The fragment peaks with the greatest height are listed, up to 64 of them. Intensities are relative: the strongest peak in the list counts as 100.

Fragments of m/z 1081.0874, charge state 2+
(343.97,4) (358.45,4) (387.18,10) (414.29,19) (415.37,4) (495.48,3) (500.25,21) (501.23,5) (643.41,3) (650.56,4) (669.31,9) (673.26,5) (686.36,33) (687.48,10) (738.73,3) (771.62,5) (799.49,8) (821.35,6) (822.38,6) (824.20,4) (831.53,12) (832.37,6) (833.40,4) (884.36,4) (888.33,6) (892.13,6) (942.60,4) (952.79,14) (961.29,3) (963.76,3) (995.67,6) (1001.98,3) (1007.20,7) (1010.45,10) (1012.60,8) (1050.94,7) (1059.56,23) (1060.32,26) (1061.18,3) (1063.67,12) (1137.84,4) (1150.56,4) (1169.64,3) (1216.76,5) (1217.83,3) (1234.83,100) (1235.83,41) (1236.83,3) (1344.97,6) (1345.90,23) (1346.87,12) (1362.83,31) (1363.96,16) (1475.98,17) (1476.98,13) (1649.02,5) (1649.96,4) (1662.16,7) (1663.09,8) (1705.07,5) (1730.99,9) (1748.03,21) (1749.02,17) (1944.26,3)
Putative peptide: [+43.0058]-VDELWIQPSSSLLHVPVAK
Assignment confidence: fairly confident, 90%
Close rivals: none
Mods: carbamylation on the N-terminus
Elemental formula: C99H157N25O29
Theoretical neutral mass: 2160.1579 Da
Error: +1.1 ppm
Matched intensity: 65%
Cleavages seen: 12 of 18
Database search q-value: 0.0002
Protein match: 5-methyltetrahydropteroyltriglutamate--homocysteine methyltransferase (metE, P80877)
Position in protein: 315-333
Species: Bacillus subtilis
Residues the ladder does not order: S9-L13, P16-V17, A18-K19
Peak identities: b3+ (387.18) | y4+ (414.29) | y4+ 13C (415.37) | y5-H2O+ (495.48) | b4+ (500.25) | b4+ 13C (501.23) | y6+ (650.56) | b5-NH3+ (669.31) | b5+ (686.36) | b5+ 13C (687.48) | b6+ (799.49) | y15++ (831.53) | y17++ (952.79) | y18++ (1010.45) | y11+ (1137.84) | y12-H2O+ (1216.76) | y12+ (1234.83) | y12+ 13C (1235.83) | y13+ (1362.83) | y13+ 13C (1363.96) | y14+ (1475.98) | y14+ 13C (1476.98) | b14+ (1649.02) | b14+ 13C (1649.96) | b15-NH3+ (1730.99) | b15+ (1748.03) | b15+ 13C (1749.02) | b17+ (1944.26)

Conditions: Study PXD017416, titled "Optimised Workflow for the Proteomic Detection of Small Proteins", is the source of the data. This sample is of Bacillus subtilis subsp. subtilis str. 168 origin. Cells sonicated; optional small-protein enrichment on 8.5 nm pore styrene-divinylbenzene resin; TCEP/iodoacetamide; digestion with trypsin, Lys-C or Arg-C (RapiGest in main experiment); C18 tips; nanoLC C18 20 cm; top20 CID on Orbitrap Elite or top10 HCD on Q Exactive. Conditions of this sample: strain: 168 trp+; material: cells; extract: Lys-C digest; method: LTQ Orbitrap Elite, CID. The enzyme used for digestion was trypsin. Fragmentation = CID. Expect fragment mass errors of up to 0.5 m/z.